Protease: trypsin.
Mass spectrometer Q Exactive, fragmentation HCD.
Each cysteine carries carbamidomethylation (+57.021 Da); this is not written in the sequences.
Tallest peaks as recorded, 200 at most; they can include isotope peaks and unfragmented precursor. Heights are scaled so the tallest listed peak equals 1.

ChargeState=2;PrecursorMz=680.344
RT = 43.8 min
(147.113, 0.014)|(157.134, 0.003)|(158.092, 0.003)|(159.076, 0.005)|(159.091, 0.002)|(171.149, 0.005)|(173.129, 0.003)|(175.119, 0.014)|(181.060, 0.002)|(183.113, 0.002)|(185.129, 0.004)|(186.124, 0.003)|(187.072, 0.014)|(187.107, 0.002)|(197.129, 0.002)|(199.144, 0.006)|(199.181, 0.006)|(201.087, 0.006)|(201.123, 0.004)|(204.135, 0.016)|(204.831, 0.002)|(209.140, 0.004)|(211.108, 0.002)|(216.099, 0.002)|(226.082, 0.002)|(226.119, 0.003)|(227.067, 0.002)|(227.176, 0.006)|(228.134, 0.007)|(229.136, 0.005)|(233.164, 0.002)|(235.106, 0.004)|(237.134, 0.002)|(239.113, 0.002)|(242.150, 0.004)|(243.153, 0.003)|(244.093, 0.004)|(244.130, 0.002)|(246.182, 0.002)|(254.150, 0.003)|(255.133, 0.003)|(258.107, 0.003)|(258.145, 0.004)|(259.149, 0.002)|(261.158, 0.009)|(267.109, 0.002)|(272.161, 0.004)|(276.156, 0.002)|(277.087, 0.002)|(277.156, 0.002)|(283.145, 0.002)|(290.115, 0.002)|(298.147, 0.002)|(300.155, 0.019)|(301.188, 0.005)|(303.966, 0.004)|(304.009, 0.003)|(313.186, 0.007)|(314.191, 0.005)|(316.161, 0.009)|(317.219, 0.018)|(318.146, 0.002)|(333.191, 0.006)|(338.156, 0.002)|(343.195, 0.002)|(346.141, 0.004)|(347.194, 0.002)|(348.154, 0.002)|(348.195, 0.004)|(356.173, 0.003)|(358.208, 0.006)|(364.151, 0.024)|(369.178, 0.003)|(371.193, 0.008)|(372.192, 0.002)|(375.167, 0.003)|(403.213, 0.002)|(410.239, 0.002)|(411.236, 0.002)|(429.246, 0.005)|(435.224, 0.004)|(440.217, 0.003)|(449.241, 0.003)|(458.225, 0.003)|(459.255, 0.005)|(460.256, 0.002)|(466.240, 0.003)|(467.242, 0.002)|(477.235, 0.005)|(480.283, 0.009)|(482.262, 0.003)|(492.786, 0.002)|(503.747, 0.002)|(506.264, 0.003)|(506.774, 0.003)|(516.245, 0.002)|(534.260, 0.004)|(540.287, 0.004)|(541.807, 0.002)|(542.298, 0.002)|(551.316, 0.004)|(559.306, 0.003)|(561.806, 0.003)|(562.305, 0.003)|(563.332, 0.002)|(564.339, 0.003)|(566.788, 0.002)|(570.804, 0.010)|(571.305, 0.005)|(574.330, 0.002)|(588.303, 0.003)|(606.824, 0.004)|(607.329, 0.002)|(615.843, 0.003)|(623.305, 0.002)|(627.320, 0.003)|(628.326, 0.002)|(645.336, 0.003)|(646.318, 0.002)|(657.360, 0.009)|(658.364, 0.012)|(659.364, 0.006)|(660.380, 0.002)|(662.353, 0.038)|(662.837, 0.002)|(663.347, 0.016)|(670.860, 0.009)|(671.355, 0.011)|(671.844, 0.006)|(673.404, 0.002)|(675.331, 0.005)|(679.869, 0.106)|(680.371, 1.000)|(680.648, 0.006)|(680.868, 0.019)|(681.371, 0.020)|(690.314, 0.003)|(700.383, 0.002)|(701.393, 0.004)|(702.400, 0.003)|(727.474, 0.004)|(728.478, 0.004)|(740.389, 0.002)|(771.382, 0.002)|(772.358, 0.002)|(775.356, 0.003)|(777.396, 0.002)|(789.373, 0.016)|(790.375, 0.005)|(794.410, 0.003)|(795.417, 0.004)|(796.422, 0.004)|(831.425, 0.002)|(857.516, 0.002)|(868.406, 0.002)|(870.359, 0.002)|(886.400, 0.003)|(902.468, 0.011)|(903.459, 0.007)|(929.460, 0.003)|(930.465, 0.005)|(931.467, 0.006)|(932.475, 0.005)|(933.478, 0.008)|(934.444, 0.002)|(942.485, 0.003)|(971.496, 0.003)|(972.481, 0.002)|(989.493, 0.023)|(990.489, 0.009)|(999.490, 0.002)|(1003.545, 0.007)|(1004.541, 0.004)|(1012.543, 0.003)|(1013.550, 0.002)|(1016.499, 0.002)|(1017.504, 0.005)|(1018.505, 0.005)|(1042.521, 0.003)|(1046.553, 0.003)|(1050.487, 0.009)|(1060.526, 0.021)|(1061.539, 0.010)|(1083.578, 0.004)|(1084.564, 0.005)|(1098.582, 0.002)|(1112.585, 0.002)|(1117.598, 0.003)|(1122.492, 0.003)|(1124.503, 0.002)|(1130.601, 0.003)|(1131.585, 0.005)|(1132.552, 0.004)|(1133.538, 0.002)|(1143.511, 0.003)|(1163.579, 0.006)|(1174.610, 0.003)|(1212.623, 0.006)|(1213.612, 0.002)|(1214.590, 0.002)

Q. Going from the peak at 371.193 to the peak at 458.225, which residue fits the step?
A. A gap of 87.032 fits serine (S), residue mass 87.032.

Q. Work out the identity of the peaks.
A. y10 989.493 | y11 1060.526 | b3 300.155 | y8 789.373 | y2 204.135 | y1 147.113 | b2 187.072 | y9 902.468 | y11 13C 1061.539 | y10 13C 990.489 | b4 371.193 | y4 358.208 | y3 301.188 | y7 675.331 | y8 13C 790.375 | a2 159.076 | y5 459.255 | a3 272.161 | y6 588.303 | y11-H2O 1042.521 | b5 458.225 | b5-H2O 440.217 | y2-H2O 186.124 | y5 13C 460.256 | a4 343.195 | y2-NH3 187.107

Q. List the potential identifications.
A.
- DALASLNSETGPGK, near certain

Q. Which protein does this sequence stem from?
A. Rho GTPase activating protein 25 (ARHGAP25, F6R1C7), residues 550 to 563.

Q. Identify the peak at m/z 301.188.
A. m/z 301.188 is identified as y3, representing the last 3 residues (PGK), charge 1+.

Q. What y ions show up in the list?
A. y1, y2, y3, y4, y5, y6, y7, y8, y9, y10 and y11.